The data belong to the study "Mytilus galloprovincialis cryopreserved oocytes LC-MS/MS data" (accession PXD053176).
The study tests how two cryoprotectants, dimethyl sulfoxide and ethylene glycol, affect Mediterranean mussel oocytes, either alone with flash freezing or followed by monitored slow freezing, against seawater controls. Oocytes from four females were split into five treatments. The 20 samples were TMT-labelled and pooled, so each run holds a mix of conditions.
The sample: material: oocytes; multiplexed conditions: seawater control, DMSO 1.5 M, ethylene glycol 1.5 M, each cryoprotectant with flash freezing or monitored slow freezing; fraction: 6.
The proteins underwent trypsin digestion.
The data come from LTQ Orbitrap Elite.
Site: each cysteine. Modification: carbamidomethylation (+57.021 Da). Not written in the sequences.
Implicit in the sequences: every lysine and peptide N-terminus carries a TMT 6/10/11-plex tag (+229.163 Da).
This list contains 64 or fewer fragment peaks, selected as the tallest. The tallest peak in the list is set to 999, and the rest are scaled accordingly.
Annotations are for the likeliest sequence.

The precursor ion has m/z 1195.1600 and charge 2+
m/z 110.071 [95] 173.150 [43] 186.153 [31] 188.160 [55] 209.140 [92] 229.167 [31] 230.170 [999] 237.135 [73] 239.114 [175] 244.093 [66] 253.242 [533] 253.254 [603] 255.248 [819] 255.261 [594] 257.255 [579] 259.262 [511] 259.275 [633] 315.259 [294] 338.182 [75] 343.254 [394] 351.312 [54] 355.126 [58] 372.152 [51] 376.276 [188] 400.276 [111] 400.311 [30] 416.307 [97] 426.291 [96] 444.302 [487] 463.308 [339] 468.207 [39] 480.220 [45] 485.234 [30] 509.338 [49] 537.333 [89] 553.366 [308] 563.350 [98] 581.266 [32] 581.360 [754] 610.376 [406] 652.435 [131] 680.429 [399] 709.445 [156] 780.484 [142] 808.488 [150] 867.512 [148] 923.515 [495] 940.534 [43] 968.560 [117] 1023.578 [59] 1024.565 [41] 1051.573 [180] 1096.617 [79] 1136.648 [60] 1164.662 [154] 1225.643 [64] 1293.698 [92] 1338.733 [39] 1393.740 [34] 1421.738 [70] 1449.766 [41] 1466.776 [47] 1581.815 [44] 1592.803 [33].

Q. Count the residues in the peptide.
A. A total of 17 residues.

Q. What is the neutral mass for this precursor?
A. 2388.305 Da, which is the difference m/z − 1.00728 multiplied by 2.

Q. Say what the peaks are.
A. 110.071 (Imm-H), 209.140 (int. HV-CO), 230.170 (intact tag), 237.135 (int. HV), 239.114 (int. TH), 244.093 (int. QD), 315.259 (a_1+), 338.182 (int. THV), 343.254 (b_1+), 372.152 (int. QDQ), 376.276 (y_1+), 416.307 (a_2+), 426.291 (b_2-H2O+), 444.302 (b_2+), 463.308 (y_2+), 480.220 (int. HVQD), 485.234 (int. QDQL), 553.366 (a_3+), 563.350 (b_3-H2O+), 581.360 (b_3+), 610.376 (y_3+), 652.435 (a_4+), 680.429 (b_4+), 709.445 (y_4+), 780.484 (y_5+), 808.488 (b_5+), 867.512 (y_6+), 923.515 (b_6+), 968.560 (y_7+), 1023.578 (a_7+), 1051.573 (b_7+), 1096.617 (y_8+), 1164.662 (b_8+), 1293.698 (b_9+), 1449.766 (y_11-NH3+), 1592.803 (b_12-NH3+)

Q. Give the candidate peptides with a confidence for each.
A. LTHVQDQLEQTSAVFSK [very strong]

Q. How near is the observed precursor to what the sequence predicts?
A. 0.0 ppm, based on a calculated m/z of 1195.1600.